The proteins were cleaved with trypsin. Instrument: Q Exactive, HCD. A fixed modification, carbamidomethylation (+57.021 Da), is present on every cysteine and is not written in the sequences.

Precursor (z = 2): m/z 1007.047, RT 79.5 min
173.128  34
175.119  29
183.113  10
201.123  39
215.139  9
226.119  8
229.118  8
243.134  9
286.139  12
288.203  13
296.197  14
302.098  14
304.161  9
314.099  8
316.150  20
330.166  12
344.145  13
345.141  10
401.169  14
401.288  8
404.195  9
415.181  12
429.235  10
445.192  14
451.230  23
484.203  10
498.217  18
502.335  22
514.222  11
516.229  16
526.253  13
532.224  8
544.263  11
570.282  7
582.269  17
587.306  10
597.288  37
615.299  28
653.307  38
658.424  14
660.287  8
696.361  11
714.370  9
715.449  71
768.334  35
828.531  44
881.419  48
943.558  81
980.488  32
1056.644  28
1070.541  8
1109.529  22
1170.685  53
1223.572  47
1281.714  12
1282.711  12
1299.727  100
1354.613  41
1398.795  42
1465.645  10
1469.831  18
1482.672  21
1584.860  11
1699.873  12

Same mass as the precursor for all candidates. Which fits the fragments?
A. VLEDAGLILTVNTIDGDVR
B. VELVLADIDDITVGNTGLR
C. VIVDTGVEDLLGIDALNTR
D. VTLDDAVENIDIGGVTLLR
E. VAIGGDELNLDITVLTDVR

VTLDDAVENIDIGGVTLLR, choice D.

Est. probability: 99%
Ion assignments: 175.119 is y1, 288.203 is y2, 401.288 is y3, 502.335 is y4, 658.424 is y6, 715.449 is y7, 828.531 is y8, 943.558 is y9, 1056.644 is y10, 1170.685 is y11, 1299.727 is y12, 1398.795 is y13, 1469.831 is y14, 1584.860 is y15, 1699.873 is y16, 201.123 is b2, 429.235 is b4, 544.263 is b5, 615.299 is b6, 714.370 is b7, 1070.541 is b10, 1281.714 is y12-H2O, 1282.711 is y12-NH3, 183.113 is b2-H2O, 296.197 is b3-H2O, 526.253 is b5-H2O, 597.288 is b6-H2O, 696.361 is b7-H2O, 173.128 is a2, 587.306 is a6, 215.139 is internal-TL, 229.118 is internal-LD, 286.139 is internal-DAV, 302.098 is internal-DDA, 330.166 is internal-TLD, 344.145 is internal-LDD, 401.169 is internal-DDAV, 415.181 is internal-LDDA, 445.192 is internal-TLDD
Likely co-fragmented peptide: SLDSEQMNEVLDAMFER, charge 2, m/z 1007.45; its peaks: 304.161 is y2, 316.150 is b3, 451.230 is y3, 532.224 is b5, 582.269 is y4, 653.307 is y5, 660.287 is b6, 768.334 is y6, 881.419 is y7, 980.488 is y8, 1109.529 is y9, 1223.572 is y10, 1354.613 is y11, 1482.672 is y12